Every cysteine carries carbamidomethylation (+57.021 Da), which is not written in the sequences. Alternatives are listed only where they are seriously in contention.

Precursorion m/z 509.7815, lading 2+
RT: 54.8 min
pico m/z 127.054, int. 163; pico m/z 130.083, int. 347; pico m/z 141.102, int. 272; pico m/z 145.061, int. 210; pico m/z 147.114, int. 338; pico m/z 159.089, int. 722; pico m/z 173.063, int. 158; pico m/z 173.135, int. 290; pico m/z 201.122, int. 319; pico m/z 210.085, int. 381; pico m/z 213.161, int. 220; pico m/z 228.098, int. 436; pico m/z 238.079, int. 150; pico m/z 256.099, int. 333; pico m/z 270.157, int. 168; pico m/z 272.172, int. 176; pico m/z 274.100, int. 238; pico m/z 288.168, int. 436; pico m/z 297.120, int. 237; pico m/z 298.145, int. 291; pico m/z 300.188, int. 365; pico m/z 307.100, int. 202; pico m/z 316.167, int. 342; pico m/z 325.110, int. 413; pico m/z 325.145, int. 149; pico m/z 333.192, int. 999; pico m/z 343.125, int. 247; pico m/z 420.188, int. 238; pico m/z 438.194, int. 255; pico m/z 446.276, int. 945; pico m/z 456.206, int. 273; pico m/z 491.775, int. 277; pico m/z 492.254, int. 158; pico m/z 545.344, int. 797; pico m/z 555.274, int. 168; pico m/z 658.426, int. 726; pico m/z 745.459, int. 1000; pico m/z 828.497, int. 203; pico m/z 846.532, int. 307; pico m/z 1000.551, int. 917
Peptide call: DGTSLVLWK - 99%
Observed mass: 1017.548 Da
Peak annotations: 145.06 a2+ | 147.11 y1+ | 159.09 imm W | 201.12 internal SL | 213.16 internal LV | 274.10 b3+ | 316.17 y2-NH3+ | 333.19 y2+ | 343.13 b4-H2O+ | 446.28 y3+ | 456.21 b5-H2O+ | 545.34 y4+ | 555.27 b6-H2O+ | 658.43 y5+ | 745.46 y6+ | 828.50 y7-H2O+

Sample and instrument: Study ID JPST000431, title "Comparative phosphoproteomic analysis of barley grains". Conditions of this sample: organism: Hordeum vulgare; material: seed embryo; extract: phosphopeptide enrichment (HAMMOC). Enzyme used for proteolysis: trypsin. The instrument used was TripleTOF 5600.